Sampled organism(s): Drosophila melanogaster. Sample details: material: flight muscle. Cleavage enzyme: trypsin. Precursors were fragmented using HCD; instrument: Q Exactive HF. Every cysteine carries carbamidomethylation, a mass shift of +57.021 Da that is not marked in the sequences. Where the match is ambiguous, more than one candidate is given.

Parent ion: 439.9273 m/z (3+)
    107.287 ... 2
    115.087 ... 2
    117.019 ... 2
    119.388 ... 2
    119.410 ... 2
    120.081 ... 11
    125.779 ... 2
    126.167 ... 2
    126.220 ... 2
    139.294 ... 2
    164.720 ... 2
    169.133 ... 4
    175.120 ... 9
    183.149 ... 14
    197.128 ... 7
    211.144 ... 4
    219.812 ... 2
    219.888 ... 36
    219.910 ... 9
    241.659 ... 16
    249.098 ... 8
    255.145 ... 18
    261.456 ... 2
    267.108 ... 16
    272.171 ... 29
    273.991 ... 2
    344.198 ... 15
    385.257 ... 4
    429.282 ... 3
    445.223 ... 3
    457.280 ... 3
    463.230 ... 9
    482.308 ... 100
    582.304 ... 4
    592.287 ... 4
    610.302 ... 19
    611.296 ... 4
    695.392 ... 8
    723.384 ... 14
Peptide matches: {"EHPVFLLPLPR": "99%"}
Chemical formula: C64H100N16O14; Theoretical neutral mass: 1316.7605 Da; Mass error: -0.3 ppm; Intensity explained: 80%; Bond coverage: 8 of 10; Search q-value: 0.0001; Neutral mass: 1316.760 Da; Residues the ladder does not order: E1-H2, P3-V4
Matched peaks: 120.081 = immonium F; 169.133 = PV-CO internal; 175.120 = y1; 183.149 = LP-CO internal; 197.128 = PV internal; 211.144 = LP internal; 241.659 = y4²⁺; 249.098 = b2-H2O; 255.145 = y2-NH3; 267.108 = b2; 272.171 = y2; 344.198 = PVF internal; 385.257 = y3; 445.223 = b4-H2O; 457.280 = PVFL internal; 463.230 = b4; 482.308 = y4; 582.304 = a5; 592.287 = b5-H2O; 610.302 = b5; 695.392 = a6; 723.384 = b6